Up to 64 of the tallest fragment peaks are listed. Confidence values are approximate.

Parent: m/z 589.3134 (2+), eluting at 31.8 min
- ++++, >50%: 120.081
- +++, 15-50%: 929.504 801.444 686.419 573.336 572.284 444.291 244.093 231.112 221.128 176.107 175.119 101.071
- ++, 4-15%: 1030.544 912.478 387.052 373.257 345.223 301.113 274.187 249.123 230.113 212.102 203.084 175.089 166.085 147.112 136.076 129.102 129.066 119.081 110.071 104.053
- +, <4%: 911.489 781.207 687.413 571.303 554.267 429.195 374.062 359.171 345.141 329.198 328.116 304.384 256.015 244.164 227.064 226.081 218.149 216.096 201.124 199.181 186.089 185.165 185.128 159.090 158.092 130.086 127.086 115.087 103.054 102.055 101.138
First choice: FTQDLEAVVR
Chance of being right: 99%
Modifications: none | Elemental formula: C52H84N14O17 | Calculated mass: 1176.6139 Da | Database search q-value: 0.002 | Protein: Methenyltetrahydrofolate cyclohydrolase (PCOR1329_LOCUS14613, A0ABN9QVQ8) | Order taken from the database: none
Annotated peaks: 101.071 [Imm-Q]; 102.055 [Imm-E]; 120.081 [Imm-F]; 158.092 [y1-NH3]; 175.119 [y1]; 212.102 [int. TQ-H2O]; 216.096 [int. QD-CO]; 221.128 [a2]; 230.113 [int. TQ]; 231.112 [b2-H2O]; 244.093 [int. QD]; 249.123 [b2]; 274.187 [y2]; 345.141 [int. TQD]; 359.171 [b3-H2O]; 373.257 [y3]; 429.195 [int. DLEA]; 444.291 [y4]; 573.336 [y5]; 686.419 [y6]; 801.444 [y7]; 911.489 [y8-H2O]; 912.478 [y8-NH3]; 929.504 [y8]; 1030.544 [y9]

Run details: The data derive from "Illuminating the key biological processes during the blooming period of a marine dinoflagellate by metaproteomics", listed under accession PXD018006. Taxon: Prorocentrum donghaiense. Experimental condition: material: cells (field phytoplankton); setting: coastal sea, dinoflagellate bloom area; extract: tryptic peptides, high-pH reversed-phase fraction. Cleavage enzyme: trypsin. Instrument = Q Exactive HF; fragmentation = HCD.